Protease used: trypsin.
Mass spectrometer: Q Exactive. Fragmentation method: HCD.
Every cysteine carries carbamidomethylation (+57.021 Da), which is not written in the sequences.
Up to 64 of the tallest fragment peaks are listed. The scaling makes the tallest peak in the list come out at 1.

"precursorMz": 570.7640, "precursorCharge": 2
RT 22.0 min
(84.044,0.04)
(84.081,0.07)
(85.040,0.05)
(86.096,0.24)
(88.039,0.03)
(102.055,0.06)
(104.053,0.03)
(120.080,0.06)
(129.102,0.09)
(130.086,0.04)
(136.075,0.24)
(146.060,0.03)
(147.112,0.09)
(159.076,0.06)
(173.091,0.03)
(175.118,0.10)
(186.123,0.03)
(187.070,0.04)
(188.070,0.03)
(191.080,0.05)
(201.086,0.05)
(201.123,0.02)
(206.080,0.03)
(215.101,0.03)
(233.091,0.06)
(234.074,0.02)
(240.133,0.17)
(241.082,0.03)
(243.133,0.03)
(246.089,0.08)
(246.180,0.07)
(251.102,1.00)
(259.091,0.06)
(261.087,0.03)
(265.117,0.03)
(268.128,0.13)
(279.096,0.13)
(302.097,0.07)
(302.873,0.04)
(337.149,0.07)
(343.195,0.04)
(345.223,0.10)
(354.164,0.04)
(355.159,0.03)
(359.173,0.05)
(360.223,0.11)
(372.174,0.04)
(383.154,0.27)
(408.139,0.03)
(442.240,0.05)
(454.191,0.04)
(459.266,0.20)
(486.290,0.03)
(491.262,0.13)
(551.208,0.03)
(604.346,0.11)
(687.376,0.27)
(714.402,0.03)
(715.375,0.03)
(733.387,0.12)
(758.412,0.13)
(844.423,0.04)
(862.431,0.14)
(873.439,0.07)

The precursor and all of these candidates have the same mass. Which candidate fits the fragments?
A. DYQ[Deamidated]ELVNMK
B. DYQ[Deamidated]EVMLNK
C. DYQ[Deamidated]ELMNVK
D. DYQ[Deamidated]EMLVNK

The peptide is DYQ[Deamidated]ELMNVK (C).

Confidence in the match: 99%
Fragment matches:
m/z 147.112: y1 +K
m/z 246.180: y2 +V
m/z 360.223: y3 +N
m/z 491.262: y4 +M
m/z 604.346: y5 +L
m/z 733.387: y6 +E
m/z 862.431: y7 +Q[Deamidated]
m/z 279.096: b2 +DY
m/z 408.139: b3 +Q[Deamidated]
m/z 129.102: y1-H2O
m/z 130.086: y1-NH3
m/z 343.195: y3-NH3
m/z 715.375: y6-H2O
m/z 844.423: y7-H2O
m/z 261.087: b2-H2O
m/z 88.039: a1
m/z 251.102: a2
m/z 241.082: internal Q[Deamidated]E-H2O
m/z 243.133: internal EL
m/z 246.089: internal MN
m/z 259.091: internal Q[Deamidated]E
m/z 354.164: internal Q[Deamidated]EL-H2O
m/z 359.173: internal LMN
m/z 372.174: internal Q[Deamidated]EL
m/z 84.044: immonium E-H2O
m/z 84.081: immonium K-NH3
m/z 86.096: immonium L/I
m/z 102.055: immonium E
m/z 104.053: immonium M
m/z 136.075: immonium Y